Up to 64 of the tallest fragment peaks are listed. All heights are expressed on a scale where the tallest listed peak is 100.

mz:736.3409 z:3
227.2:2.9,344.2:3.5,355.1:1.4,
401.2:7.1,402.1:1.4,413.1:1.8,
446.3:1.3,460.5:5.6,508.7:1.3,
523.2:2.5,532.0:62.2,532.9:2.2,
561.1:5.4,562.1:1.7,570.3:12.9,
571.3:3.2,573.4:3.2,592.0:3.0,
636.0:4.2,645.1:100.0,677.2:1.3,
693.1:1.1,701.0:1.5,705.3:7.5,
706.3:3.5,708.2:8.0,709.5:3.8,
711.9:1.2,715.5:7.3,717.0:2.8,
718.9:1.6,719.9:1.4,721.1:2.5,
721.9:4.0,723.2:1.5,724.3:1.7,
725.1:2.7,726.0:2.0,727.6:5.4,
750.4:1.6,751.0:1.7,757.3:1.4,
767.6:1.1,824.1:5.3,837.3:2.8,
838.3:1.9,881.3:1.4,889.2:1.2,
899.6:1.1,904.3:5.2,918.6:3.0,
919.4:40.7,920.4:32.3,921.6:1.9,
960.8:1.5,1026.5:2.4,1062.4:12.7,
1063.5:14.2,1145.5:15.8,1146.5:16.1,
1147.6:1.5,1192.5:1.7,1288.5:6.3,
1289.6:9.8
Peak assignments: 401.2 -> y3; 561.1 -> y4; 708.2 -> y5; 837.3 -> y6; 1062.4 -> y8; 532.0 -> y8++; 1288.5 -> y10; 645.1 -> y10++; 344.2 -> b1; 570.3 -> b3; 919.4 -> b5; 1145.5 -> b7; 573.4 -> b7++; 824.1 -> b11++; 705.3 -> a4; 402.1 -> y3 iso1; 562.1 -> y4 iso1; 571.3 -> b3 iso1; 838.3 -> y6 iso1
Leading candidate: [TMT6plex]-NPEYWPEPQEFC[Carbamidomethyl]PER
Assignment confidence: very strong
Monoisotopic mass: 2205.9992 Da; Share of listed intensity explained: 64%; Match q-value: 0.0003; Protein's organism: Mus musculus; Precursor neutral mass: 2206.001 Da

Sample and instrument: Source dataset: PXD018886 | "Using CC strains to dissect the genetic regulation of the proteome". Source species: Mus musculus. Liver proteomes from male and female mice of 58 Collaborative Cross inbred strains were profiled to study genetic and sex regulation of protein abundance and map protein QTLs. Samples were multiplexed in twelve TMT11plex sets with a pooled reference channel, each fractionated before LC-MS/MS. Conditions of this sample: material: liver; strain: Collaborative Cross inbred strains (mixed); mixed: 10 Collaborative Cross mice of both sexes plus pooled reference channel. Digestion of the proteins employed trypsin. The instrument was Orbitrap Fusion Lumos, and the fragmentation method was CID. Fragments were measured at unit resolution, so match them within 0.5 m/z.